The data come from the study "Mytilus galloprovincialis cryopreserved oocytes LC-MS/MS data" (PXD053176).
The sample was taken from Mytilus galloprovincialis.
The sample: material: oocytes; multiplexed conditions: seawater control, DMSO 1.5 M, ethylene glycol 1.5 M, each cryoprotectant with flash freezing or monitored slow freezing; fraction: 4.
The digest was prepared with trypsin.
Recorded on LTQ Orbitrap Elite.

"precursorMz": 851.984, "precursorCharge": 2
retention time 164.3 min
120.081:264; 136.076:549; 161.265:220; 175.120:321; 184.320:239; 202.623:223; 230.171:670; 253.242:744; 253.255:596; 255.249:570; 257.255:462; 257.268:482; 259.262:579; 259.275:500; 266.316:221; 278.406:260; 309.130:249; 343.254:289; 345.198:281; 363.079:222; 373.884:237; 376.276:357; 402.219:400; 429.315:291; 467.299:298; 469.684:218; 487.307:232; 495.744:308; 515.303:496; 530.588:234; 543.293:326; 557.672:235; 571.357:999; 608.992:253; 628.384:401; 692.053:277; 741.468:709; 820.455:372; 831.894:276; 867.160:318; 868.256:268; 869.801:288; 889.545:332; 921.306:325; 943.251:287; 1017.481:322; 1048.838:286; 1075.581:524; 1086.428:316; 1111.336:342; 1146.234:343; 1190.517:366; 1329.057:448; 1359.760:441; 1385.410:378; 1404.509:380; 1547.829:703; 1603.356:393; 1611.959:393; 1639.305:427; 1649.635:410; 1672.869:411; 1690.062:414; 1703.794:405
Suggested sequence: [TMT6plex]-DGIIIFEDSPLVR (prob. 99%)
Formula: C75[13C]4H128N17[15N]O23
Monoisotopic mass: 1701.9504 Da
Intensity explained: 23%
Protein's organism: Mytilus galloprovincialis
Neutral mass: 1701.953 Da
Stretches of unproven order: F6-D8, S9-V12
Fragment ions: 175.12 = y1 +R | 571.36 = y5 | 1075.58 = y9 | 345.20 = b1 +[TMT6plex]-D | 402.22 = b2 +G | 515.30 = b3 +I | 628.38 = b4 +I | 741.47 = b5 +I | 467.30 = y4-17 | 487.31 = a3 | 120.08 = imm. F | 230.17 = intact tag